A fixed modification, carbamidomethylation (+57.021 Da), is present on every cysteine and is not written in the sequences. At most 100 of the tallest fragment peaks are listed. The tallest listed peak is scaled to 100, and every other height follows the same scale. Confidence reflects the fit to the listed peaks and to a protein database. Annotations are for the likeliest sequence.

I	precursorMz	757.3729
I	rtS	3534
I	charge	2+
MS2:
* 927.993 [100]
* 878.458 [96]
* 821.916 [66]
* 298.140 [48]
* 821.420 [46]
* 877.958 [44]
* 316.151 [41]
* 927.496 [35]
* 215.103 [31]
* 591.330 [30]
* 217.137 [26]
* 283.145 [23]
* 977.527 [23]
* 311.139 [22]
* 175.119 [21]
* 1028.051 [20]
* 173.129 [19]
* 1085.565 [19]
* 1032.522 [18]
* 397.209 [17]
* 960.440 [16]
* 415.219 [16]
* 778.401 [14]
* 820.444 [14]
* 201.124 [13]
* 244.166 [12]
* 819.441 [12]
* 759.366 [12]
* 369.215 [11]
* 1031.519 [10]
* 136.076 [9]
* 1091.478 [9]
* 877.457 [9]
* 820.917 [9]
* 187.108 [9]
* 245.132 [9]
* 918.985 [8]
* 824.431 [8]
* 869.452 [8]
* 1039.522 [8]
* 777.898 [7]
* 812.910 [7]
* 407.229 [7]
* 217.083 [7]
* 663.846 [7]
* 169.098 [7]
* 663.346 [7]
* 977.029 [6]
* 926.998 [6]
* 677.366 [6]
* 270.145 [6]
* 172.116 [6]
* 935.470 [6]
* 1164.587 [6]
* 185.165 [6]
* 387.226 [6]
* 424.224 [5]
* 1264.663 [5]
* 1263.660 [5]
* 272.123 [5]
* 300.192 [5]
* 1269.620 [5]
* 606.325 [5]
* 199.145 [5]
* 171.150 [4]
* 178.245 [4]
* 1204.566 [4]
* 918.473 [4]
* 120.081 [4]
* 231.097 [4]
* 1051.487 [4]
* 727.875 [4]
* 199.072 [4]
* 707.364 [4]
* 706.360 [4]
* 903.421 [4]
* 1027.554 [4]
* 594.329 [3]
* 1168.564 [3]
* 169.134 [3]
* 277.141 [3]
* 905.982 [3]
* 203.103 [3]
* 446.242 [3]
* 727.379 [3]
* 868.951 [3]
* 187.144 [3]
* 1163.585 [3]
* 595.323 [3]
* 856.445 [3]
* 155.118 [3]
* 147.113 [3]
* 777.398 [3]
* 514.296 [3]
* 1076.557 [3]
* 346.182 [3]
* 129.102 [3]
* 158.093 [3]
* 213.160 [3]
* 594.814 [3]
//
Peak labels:
mz,ion
217.137,a2
244.166,y2
136.076,immonium Y
245.132,b2
824.431,y7
1039.522,y9
407.229,y3
677.366,y6
935.470,y8-NH3
1269.620,y11
606.325,y5
120.081,immonium F
1168.564,y10
147.113,y1
346.182,b3
129.102,y1-H2O
Proposed sequence: MLTESQFAAQYPK
Reliability: fairly confident
Modified residues: none
Formula: C68H104N16O21S
Precursor mass error: +2.0 ppm
Explained intensity: 10%
Backbone bonds with an ion: 9 of 12
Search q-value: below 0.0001
Source protein: DNA-directed RNA polymerase subunit omega (rpoZ, Q2RK30)
Protein positions: 29-41
Residues the ladder does not order: M1-L2, S5-Q6, A9-Q10
Probably co-isolated: VDTVVISTQHRPDIDMATLR, 3+, precursor 756.40. Ions: y1 175.119, b2 215.103, b3 316.151, b4 415.219, y5 591.330, y6 706.360, y7 819.441, y9 1031.519

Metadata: organism=Moorella thermoacetica ATCC 39073. The digesting enzyme was trypsin. Instrument = Orbitrap Fusion Lumos; fragmentation = HCD.